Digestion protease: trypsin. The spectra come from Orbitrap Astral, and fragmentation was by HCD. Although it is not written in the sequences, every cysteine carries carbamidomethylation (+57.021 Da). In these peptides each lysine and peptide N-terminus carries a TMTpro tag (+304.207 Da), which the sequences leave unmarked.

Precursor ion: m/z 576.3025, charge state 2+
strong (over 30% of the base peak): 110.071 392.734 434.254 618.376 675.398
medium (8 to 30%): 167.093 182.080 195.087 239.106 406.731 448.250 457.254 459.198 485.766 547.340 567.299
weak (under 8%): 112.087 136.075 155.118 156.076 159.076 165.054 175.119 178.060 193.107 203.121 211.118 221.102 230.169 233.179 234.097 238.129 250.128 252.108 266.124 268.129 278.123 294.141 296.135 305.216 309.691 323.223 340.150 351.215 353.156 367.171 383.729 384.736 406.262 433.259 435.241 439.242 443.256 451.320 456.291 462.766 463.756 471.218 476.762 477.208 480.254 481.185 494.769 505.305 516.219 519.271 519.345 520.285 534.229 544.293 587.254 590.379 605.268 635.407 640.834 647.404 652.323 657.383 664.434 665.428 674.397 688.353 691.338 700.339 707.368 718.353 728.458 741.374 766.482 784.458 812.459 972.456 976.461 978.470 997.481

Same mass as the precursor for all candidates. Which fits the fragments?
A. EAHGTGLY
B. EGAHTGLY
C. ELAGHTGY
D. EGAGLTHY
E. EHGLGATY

C, i.e. ELAGHTGY. Matched fragment ions of the b and y series: 4 for A, 4 for B, 15 for C, 4 for D and 5 for E.

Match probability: 0.99
Ion assignments:
- 110.071: imm H
- 675.398: b(4)
- 434.254: b(1)
- 618.376: b(3)
- 547.340: b(2)
- 239.106: y(2)
- 406.731: b(5)++
- 167.093: int(GH-CO)
- 485.766: b(7)++
- 459.198: y(4)-H2O
- 182.080: y(1)
- 567.299: p-H2O++
- 457.254: b(6)++
- 195.087: int(GH)
- 448.250: b(6)-H2O++
- 516.219: y(5)-H2O
- 159.076: int(TG)
- 784.458: a(5)
- 296.135: int(GHT)
- 136.075: imm Y
- 476.762: b(7)-H2O++
- 406.262: a(1)
- 587.254: y(6)-H2O
- 590.379: a(3)
- 812.459: b(5)
- 647.404: a(4)
- 278.123: int(GHT-H2O)
- 519.345: a(2)
- 477.208: y(4)
- 657.383: b(4)-H2O
- 340.150: y(3)
- 305.216: tag ion
- 534.229: y(5)
- 700.339: y(7)-H2O
- 605.268: y(6)
- 266.124: int(AGH)
- 718.353: y(7)
- 353.156: int(GHTG)
- 367.171: int(AGHT)